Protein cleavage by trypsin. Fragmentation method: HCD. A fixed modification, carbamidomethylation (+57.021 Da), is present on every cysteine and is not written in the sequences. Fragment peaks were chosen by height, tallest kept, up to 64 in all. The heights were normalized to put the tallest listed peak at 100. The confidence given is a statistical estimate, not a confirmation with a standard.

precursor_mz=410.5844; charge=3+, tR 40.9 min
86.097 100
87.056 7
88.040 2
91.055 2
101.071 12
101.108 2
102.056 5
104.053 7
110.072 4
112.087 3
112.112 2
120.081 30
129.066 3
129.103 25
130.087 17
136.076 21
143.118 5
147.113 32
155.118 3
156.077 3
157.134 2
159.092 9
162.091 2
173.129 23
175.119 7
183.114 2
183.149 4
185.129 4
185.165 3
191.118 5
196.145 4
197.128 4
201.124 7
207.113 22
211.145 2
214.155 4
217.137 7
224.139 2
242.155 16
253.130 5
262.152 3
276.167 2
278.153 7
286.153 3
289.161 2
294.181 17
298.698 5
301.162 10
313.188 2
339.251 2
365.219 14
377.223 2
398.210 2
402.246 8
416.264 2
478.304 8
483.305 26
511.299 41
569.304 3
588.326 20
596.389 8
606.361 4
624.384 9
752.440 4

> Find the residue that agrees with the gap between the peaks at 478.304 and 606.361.
The gap amounts to 128.057; the matching residue is glutamine (Q) at residue mass 128.059.

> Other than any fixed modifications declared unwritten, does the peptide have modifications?
None to report.

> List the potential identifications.
GSRPIIQIAFK 99%

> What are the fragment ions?
147.113: y1; 294.181: y2; 365.219: y3; 183.114: y3 2+; 478.304: y4; 606.361: y5; 301.162: b3; 511.299: b5; 624.384: b6; 752.440: b7; 129.103: y1-H2O; 130.087: y1-NH3; 483.305: a5; 596.389: a6; 157.134: int IA-CO; 183.149: int PI-CO; 185.129: int IA; 211.145: int PI; 313.188: int QIA; 86.097: Imm-L/I; 101.071: Imm-Q; 101.108: Imm-K; 112.087: Imm-R-NH3; 120.081: Imm-F